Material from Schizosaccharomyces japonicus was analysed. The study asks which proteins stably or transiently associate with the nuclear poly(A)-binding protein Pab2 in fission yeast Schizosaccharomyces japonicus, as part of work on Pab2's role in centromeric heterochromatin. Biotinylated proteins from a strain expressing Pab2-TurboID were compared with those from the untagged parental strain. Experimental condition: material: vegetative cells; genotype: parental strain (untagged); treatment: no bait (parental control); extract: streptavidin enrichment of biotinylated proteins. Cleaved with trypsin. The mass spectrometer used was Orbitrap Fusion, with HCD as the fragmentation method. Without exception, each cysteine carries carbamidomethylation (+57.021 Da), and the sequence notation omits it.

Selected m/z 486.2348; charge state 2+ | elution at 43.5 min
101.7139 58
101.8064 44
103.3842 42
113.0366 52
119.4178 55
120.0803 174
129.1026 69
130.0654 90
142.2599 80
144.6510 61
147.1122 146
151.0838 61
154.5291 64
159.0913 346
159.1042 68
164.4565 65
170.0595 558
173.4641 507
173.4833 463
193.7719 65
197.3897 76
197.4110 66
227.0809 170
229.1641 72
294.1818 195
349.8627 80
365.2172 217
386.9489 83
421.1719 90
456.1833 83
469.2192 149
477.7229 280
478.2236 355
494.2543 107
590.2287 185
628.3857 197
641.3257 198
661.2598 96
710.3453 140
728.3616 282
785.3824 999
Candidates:
* WGSFEAFK | 99%
Mods: none | Chemical formula: C48H62N10O12 | Error: +0.2 ppm | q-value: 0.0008 | Protein: Superoxide dismutase (sod2, B6K3W1) | Protein positions: 127-134
Marked peaks: 147.1122 y1, 294.1818 y2, 365.2172 y3, 494.2543 y4, 641.3257 y5, 728.3616 y6, 785.3824 y7, 129.1026 y1-H2O, 710.3453 y6-H2O, 477.7229 prec-NH3^2, 421.1719 internal GSFE, 120.0803 imm F, 159.0913 imm W